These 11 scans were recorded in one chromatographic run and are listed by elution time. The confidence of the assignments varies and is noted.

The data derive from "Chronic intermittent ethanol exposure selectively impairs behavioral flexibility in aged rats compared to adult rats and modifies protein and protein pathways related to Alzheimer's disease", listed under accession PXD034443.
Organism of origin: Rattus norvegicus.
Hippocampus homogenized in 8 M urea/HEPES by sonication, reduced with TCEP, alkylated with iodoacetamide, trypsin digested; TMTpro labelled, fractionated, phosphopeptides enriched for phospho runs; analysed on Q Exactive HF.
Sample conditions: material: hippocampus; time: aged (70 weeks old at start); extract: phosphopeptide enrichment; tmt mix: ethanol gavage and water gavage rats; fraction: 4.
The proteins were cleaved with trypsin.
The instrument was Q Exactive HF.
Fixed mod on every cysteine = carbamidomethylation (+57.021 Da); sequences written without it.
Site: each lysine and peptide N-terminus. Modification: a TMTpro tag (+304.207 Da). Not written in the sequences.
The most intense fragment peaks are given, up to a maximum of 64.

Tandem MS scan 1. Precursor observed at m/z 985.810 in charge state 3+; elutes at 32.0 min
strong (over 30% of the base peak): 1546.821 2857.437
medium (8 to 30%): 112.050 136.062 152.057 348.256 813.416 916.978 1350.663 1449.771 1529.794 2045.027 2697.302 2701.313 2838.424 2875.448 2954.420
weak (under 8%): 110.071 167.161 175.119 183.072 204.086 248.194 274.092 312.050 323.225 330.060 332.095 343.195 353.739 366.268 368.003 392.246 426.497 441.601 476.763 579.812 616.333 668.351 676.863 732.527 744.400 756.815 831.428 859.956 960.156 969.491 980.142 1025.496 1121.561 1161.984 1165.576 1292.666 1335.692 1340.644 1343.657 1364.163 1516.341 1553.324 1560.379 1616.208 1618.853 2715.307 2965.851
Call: SHSGAS[Phospho]PDNTAPPPPPPRPQPSHSR
Certainty: probable
Measured neutral mass: 2954.408 Da
Fragment annotation: {"1546.82": "y(14)", "2045.03": "y(19)", "813.42": "b(6)-H3PO4", "1529.79": "y(14)-NH3", "1449.77": "y(13)", "916.98": "y(17)++", "1335.69": "y(12)-NH3", "392.25": "b(1)", "175.12": "y(1)", "744.40": "b(5)", "668.35": "y(12)-NH3++", "110.07": "immonium H", "859.96": "y(16)++", "980.14": "precursor-NH3+++", "676.86": "y(12)++", "1025.50": "b(8)-H3PO4", "616.33": "b(3)", "1121.56": "y(22)-H3PO4++", "579.81": "y(10)++"}

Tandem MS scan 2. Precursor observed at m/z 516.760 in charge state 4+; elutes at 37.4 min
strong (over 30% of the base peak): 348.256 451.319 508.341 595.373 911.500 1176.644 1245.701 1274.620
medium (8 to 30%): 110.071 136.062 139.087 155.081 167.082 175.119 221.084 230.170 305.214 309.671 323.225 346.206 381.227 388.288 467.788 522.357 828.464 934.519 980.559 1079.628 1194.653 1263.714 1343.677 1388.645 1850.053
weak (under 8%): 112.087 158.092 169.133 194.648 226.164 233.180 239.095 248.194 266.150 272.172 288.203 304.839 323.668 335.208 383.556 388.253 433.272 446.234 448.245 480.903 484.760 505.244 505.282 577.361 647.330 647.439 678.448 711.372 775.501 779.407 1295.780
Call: TERHT[Phospho]PVS[Phospho]PSGK
Certainty: probable
Measured neutral mass: 2063.011 Da
Fragment annotation: {"911.50": "b(5)-H3PO4", "508.34": "y(2)", "1274.62": "b(8)-H3PO4", "595.37": "y(3)", "451.32": "y(1)", "110.07": "immonium H", "305.21": "tag ion", "828.46": "b(4)", "346.21": "b(3)++", "381.23": "y(5)-H3PO4++", "226.16": "y(1)++", "505.24": "b(5)++", "112.09": "immonium R-NH3", "577.36": "y(3)-H2O"}

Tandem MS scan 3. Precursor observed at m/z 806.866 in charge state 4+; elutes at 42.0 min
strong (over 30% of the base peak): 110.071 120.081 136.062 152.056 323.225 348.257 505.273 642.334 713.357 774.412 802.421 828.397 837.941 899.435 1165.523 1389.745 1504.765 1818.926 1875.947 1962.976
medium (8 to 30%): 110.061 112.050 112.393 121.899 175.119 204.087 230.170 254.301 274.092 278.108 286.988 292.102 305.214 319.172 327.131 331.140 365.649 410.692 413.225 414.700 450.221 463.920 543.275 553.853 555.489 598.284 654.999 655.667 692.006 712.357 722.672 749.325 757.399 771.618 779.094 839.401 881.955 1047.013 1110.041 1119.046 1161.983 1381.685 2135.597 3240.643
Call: TS[Phospho]PADHGGSVGSESGGSAVDSVAGEHSVSGR
Certainty: uncertain
Alternatives: T[Phospho]SPADHGGSVGSESGGSAVDSVAGEHSVSGR - outside chance
The site of the modification is ambiguous.
Measured neutral mass: 3223.435 Da
Fragment annotation (top candidate): {"899.44": "y(9)", "505.27": "y(5)", "642.33": "y(6)", "828.40": "y(8)", "110.07": "immonium H", "175.12": "y(1)", "450.22": "y(9)++", "319.17": "y(3)", "414.70": "y(8)++", "305.21": "tag ion", "543.28": "y(11)++"}

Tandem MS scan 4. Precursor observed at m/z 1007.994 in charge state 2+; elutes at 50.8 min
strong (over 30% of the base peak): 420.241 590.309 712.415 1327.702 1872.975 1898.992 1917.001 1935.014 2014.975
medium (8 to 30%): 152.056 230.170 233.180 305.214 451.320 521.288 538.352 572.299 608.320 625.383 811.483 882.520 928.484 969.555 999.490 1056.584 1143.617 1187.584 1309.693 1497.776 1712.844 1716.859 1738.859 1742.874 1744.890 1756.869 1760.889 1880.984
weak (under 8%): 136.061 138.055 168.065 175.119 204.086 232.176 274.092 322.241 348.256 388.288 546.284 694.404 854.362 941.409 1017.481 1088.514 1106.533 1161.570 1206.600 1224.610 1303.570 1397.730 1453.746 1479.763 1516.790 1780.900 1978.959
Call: DTS[Phospho]PSSSSAVSSSK
Certainty: probable
Measured neutral mass: 2013.973 Da
Fragment annotation: {"590.31": "b(3)-H3PO4", "2014.98": "precursor", "712.42": "y(4)", "1327.70": "y(11)", "420.24": "b(1)", "625.38": "y(3)", "538.35": "y(2)", "451.32": "y(1)", "811.48": "y(5)", "305.21": "tag ion", "1056.58": "y(8)", "882.52": "y(6)", "521.29": "b(2)", "969.56": "y(7)", "1143.62": "y(9)", "1497.78": "y(13)-H3PO4", "1309.69": "y(11)-H2O", "1106.53": "b(9)-H3PO4", "1303.57": "b(10)", "854.36": "b(5)-H2O", "694.40": "y(4)-H2O"}

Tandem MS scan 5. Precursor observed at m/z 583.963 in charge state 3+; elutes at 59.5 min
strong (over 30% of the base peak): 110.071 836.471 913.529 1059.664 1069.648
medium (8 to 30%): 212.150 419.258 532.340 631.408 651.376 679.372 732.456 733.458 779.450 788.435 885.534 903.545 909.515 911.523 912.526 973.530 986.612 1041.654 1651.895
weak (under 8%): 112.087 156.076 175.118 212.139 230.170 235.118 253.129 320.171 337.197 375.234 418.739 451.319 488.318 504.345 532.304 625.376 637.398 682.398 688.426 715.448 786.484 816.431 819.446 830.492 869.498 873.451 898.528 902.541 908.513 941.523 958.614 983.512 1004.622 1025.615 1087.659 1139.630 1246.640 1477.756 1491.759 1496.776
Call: TGS[Phospho]FHGPGHLSLR
Certainty: uncertain
Alternatives: T[Phospho]GSFHGPGHLSLR - uncertain
The site of the modification is ambiguous.
Measured neutral mass: 1748.867 Da
Fragment annotation (top candidate): {"110.07": "immonium H", "836.47": "y(8)", "779.45": "y(7)", "679.37": "b(4)-H3PO4", "973.53": "y(9)", "816.43": "b(5)-H3PO4", "682.40": "y(6)", "625.38": "y(5)", "175.12": "y(1)", "873.45": "b(6)-H3PO4", "112.09": "immonium R-NH3", "488.32": "y(4)", "532.30": "b(3)-H3PO4", "418.74": "y(8)++", "375.23": "y(3)", "1246.64": "y(12)-H3PO4", "819.45": "y(8)-NH3"}

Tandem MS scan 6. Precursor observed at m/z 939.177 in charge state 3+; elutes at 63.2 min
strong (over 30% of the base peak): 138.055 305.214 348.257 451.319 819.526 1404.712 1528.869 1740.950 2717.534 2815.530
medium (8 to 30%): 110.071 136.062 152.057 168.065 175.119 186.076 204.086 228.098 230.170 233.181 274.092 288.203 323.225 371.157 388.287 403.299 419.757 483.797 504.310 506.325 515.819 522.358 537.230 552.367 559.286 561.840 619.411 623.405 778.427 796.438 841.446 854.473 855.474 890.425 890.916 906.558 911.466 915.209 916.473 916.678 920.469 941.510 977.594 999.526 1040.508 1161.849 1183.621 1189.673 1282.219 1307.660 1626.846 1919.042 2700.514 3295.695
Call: KSHS[Phospho]SPSLNPDASPVTAK
Certainty: favoured
Alternatives: KS[Phospho]HSSPSLNPDASPVTAK - outside chance; KSHSS[Phospho]PSLNPDASPVTAK - outside chance
The site of the modification is ambiguous.
Measured neutral mass: 2814.509 Da
Fragment annotation (top candidate): {"451.32": "y(1)", "819.53": "y(5)", "1528.87": "b(9)-H3PO4", "2815.53": "precursor", "305.21": "tag ion", "1740.95": "b(11)-H3PO4", "623.41": "y(3)", "1189.67": "y(9)", "1626.85": "b(9)", "110.07": "immonium H", "522.36": "y(2)", "515.82": "b(4)-H3PO4++", "977.59": "y(7)", "371.16": "int PDAS", "906.56": "y(6)"}

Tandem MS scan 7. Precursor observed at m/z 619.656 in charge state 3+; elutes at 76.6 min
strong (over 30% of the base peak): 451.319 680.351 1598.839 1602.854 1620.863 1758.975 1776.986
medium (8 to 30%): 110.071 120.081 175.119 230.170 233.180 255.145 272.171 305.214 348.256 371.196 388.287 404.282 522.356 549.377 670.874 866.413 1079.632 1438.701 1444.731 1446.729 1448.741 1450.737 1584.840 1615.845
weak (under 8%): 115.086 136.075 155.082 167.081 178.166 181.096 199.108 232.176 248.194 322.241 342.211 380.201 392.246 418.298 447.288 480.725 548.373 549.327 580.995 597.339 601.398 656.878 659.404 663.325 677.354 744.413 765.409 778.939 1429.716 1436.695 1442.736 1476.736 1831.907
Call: SKS[Phospho]ADNFFPR
Certainty: probable
Measured neutral mass: 1855.946 Da
Fragment annotation: {"680.35": "y(5)", "305.21": "tag ion", "255.15": "y(2)-NH3", "120.08": "immonium F", "1079.63": "b(5)-H3PO4", "866.41": "y(7)", "670.87": "b(7)-H3PO4++", "175.12": "y(1)", "272.17": "y(2)", "597.34": "b(6)-H3PO4++", "392.25": "b(1)", "447.29": "b(3)-H3PO4++", "663.33": "y(5)-NH3", "744.41": "b(8)-H3PO4++"}

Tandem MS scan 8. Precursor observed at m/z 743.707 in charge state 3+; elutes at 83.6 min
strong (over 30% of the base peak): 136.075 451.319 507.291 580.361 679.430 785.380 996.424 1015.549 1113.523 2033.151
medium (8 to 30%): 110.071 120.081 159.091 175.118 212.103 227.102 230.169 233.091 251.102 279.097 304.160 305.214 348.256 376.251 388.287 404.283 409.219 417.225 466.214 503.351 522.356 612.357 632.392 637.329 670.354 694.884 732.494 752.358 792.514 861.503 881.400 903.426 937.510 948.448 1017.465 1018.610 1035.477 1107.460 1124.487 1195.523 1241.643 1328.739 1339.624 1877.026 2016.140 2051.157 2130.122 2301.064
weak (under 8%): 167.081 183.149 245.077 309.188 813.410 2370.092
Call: RSS[Phospho]SELS[Phospho]PEIVEK
Certainty: uncertain
Alternatives: RS[Phospho]SSELS[Phospho]PEIVEK - uncertain
The site of the modification is ambiguous.
Measured neutral mass: 2228.099 Da
Fragment annotation (top candidate): {"451.32": "y(1)", "679.43": "y(3)", "1113.52": "b(7)-H3PO4", "580.36": "y(2)", "305.21": "tag ion", "1339.62": "b(9)-H3PO4", "1018.61": "y(6)", "466.21": "b(5)++", "792.51": "y(4)", "417.23": "b(5)-H3PO4++", "309.19": "b(3)-H3PO4++"}

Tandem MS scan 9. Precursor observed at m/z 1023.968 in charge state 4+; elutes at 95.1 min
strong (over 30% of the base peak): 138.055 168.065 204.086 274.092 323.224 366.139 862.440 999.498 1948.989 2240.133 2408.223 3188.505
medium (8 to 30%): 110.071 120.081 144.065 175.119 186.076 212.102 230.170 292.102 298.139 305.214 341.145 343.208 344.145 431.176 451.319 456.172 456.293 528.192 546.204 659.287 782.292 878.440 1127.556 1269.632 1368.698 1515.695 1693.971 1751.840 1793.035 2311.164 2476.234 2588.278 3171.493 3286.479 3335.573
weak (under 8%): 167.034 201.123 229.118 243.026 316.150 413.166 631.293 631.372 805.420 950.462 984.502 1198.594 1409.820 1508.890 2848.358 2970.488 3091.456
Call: DSLDDLFPNEDEQSPAPS[Phospho]PGGGDVAAQHGGYEIPAR
Certainty: outside chance
Alternatives: DSLDDLFPNEDEQS[Phospho]PAPSPGGGDVAAQHGGYEIPAR - outside chance; DS[Phospho]LDDLFPNEDEQSPAPSPGGGDVAAQHGGYEIPAR - outside chance
The site of the modification is ambiguous.
Measured neutral mass: 4091.843 Da
Fragment annotation (top candidate): {"862.44": "y(8)", "999.50": "y(9)", "343.21": "y(3)", "1368.70": "y(13)", "1751.84": "y(18)", "175.12": "y(1)", "1269.63": "y(12)", "110.07": "immonium H", "120.08": "immonium F", "1127.56": "y(10)", "456.29": "y(4)", "305.21": "tag ion", "805.42": "y(7)", "1198.59": "y(11)"}

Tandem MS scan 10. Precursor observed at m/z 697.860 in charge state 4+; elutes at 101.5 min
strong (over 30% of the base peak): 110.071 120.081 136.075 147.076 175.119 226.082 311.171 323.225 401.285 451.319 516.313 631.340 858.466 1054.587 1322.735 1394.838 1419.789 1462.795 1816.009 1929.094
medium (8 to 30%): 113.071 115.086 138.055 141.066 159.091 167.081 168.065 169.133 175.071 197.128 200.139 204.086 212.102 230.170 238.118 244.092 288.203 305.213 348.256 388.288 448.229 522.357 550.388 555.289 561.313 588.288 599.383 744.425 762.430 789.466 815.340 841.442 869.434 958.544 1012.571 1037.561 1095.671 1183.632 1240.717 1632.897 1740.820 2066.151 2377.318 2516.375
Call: SSS[Phospho]APNVHINTIEPVNIDDLIR
Certainty: uncertain
Alternatives: SS[Phospho]SAPNVHINTIEPVNIDDLIR - outside chance; S[Phospho]SSAPNVHINTIEPVNIDDLIR - outside chance
The site of the modification is ambiguous.
Measured neutral mass: 2787.411 Da
Fragment annotation (top candidate): {"858.47": "y(7)", "1054.59": "y(9)", "631.34": "y(5)", "110.07": "immonium H", "175.12": "y(1)", "516.31": "y(4)", "401.29": "y(3)", "311.17": "int PNV", "744.43": "y(6)", "305.21": "tag ion", "1183.63": "y(10)", "1037.56": "y(9)-NH3", "448.23": "int PNVH", "841.44": "y(7)-NH3", "288.20": "y(2)", "561.31": "int PNVHI"}

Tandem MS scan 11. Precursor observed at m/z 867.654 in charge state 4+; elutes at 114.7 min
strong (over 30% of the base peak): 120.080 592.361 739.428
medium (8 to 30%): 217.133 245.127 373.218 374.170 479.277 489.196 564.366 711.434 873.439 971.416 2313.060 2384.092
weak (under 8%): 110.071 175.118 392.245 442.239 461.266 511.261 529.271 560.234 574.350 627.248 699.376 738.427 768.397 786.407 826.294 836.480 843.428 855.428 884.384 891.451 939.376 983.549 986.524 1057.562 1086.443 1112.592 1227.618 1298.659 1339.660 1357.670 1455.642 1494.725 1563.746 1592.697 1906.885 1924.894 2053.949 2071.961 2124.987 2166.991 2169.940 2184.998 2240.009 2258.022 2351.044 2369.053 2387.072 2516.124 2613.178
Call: SSLFPFEDAFLDDSHGDQALSSGLSS[Phospho]PTR
Certainty: probable
Alternatives: SSLFPFEDAFLDDSHGDQALSSGLS[Phospho]SPTR - outside chance
The site of the modification is ambiguous.
Measured neutral mass: 3466.587 Da
Fragment annotation (top candidate): {"739.43": "b(4)", "592.36": "b(3)", "120.08": "immonium F", "489.20": "int PFED", "217.13": "int FP-CO", "373.22": "y(3)", "873.44": "y(9)-H3PO4", "711.43": "a(4)", "479.28": "b(2)", "245.13": "int FP", "374.17": "int PFE", "971.42": "y(9)", "2384.09": "b(19)", "2313.06": "b(18)", "564.37": "a(3)", "529.27": "y(5)-H3PO4", "786.41": "y(8)-H3PO4", "699.38": "y(7)-H3PO4", "1592.70": "y(15)", "560.23": "int PFEDA", "836.48": "b(5)", "1357.67": "y(14)-H3PO4", "1298.66": "b(9)", "884.38": "y(8)", "110.07": "immonium H", "2185.00": "b(17)", "983.55": "b(6)", "574.35": "b(3)-H2O", "175.12": "y(1)", "1227.62": "b(8)", "986.52": "y(10)-H3PO4", "627.25": "y(5)", "2071.96": "y(20)-H3PO4", "442.24": "y(4)-H3PO4", "392.25": "b(1)", "2258.02": "y(22)-H3PO4", "2387.07": "y(23)-H3PO4", "1057.56": "y(11)-H3PO4", "1455.64": "y(14)", "2166.99": "b(17)-H2O", "1494.73": "y(15)-H3PO4", "1924.89": "y(19)-H3PO4", "2169.94": "y(20)", "1112.59": "b(7)", "461.27": "b(2)-H2O"}